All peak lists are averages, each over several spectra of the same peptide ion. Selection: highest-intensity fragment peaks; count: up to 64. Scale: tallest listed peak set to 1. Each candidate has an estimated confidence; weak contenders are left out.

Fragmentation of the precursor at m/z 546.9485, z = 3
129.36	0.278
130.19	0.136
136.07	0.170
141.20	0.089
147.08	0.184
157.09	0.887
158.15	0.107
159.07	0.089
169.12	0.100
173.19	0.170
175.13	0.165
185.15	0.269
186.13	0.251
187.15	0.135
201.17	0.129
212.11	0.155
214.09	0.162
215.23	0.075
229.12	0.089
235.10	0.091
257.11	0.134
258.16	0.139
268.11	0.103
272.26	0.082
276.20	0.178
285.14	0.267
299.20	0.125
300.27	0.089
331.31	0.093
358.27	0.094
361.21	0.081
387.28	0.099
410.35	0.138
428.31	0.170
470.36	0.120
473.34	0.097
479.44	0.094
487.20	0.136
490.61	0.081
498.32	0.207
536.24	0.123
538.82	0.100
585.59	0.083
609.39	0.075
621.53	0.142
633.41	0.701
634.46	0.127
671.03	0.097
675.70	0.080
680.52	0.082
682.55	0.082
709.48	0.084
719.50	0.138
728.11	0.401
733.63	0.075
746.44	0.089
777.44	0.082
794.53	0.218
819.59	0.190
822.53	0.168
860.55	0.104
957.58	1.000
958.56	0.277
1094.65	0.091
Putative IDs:
#1 ALNVFHPNIPMEEK	very strong
PTMs: none; Elemental formula: C74H115N19O21S; Calculated mass: 1637.8236 Da; Share of listed intensity explained: 48%; Backbone bonds with an ion: 11 of 13
Ion assignments:
957.58	y8+
157.09	a2+
633.41	y5+
728.11	y12++
958.56	y8+ M+1
185.15	b2+
147.08	y1+
276.20	y2+
621.53	y10++
258.16	y2-H2O+
634.46	y5+ M+1
299.20	b3+
536.24	y4+
860.55	y7+
387.28	y3-H2O+
671.03	y11++
479.44	y8++
1094.65	y9+
746.44	y6+
682.55	b12++ or b6+

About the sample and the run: Sample: Zea mays. Fragmentation was carried out by HCD. Fragments were measured at unit resolution, so match them within 0.5 m/z.